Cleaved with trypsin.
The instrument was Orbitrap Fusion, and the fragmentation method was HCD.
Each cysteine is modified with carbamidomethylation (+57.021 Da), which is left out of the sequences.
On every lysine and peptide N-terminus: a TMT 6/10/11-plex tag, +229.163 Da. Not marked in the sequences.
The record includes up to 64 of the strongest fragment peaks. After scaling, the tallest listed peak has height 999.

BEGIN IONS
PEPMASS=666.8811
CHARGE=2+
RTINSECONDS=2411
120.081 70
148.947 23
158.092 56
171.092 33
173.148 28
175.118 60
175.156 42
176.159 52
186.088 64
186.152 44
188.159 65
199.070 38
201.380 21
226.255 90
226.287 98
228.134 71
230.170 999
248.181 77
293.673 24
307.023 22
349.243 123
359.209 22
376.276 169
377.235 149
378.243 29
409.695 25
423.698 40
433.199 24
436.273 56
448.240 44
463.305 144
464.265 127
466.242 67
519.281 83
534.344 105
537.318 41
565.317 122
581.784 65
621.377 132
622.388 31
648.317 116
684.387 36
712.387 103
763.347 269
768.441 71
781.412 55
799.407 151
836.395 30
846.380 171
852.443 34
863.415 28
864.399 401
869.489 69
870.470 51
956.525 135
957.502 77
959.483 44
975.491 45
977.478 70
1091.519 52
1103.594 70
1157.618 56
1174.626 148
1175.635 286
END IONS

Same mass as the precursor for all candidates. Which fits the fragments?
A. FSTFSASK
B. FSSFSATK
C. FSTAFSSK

A; FSTFSASK. Series b and y, matched ions: 14 for A, 6 for B and 10 for C.

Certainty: almost certain, 99%
Peak labels: 120.081 -> Imm-F; 230.170 -> tag ion; 349.243 -> a(1); 376.276 -> y(1); 377.235 -> b(1); 436.273 -> a(2); 463.305 -> y(2); 464.265 -> b(2); 534.344 -> y(3); 537.318 -> a(3); 565.317 -> b(3); 621.377 -> y(4); 684.387 -> a(4); 712.387 -> b(4); 768.441 -> y(5); 781.412 -> b(5)-H2O; 799.407 -> b(5); 852.443 -> b(6)-H2O; 869.489 -> y(6); 870.470 -> b(6); 956.525 -> y(7); 957.502 -> b(7)